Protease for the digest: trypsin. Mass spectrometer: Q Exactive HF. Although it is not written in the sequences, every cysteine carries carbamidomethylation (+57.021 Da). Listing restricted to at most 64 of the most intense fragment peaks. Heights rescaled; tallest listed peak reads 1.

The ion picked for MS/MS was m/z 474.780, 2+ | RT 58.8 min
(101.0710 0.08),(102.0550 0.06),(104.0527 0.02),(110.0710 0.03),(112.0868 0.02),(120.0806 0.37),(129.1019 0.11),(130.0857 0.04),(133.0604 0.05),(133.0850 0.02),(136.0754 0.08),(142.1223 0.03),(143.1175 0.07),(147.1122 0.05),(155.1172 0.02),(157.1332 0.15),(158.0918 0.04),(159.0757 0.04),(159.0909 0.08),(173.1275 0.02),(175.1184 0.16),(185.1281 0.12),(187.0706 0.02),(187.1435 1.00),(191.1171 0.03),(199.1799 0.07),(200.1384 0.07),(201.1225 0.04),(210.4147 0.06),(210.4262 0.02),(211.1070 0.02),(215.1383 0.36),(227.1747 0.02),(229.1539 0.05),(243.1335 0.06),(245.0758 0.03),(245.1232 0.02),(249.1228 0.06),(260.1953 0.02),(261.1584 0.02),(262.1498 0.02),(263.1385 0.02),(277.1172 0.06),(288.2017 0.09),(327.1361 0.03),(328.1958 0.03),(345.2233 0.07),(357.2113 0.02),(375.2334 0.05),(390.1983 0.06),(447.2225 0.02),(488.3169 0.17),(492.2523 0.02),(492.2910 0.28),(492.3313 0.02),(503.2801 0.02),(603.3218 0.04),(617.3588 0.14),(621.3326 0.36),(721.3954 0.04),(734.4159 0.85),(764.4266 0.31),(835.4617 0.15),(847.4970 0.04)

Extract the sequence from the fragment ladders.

The precursor at m/z 474.780, charge 2+, has a neutral mass of 947.545 Da.

From the C-terminus, the y series, with water plus one proton (19.018) as its origin:
y1 175.1184: +156.1006 = R
y2 288.2017: +113.0833 = L/I
y3 345.2233: +57.0216 = G
y4 492.2910: +147.0677 = F
y5 621.3326: +129.0416 = E
y6 734.4159: +113.0833 = L/I
y7 847.4970: +113.0811 = L/I
Last y ion to MH+: 101.06 = T

TLLEFGLR, calculated mass 947.544 Da, is the peptide that was matched. The steps do not tell L from I, so the letters chosen there are not shown by the ladders.

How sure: secure
Peak annotations:
102.06  imm E
112.09  imm R-NH3
120.08  imm F
158.09  y1-NH3
175.12  y1
187.14  a2
199.18  internal LL-CO
215.14  b2
227.17  internal LL
243.13  internal LE
249.12  internal EF-CO
277.12  internal EF
288.20  y2
328.20  y3-NH3
345.22  y3
390.20  internal LEF
447.22  internal LEFG
492.29  y4
603.32  y5-H2O
621.33  y5
734.42  y6
847.50  y7
Likely also present: LAFELLSR, 2+, precursor 474.78. Ions: b2 185.13, y2 262.15, y3 375.23, y4 488.32, y5 617.36, y6 764.43, y7 835.46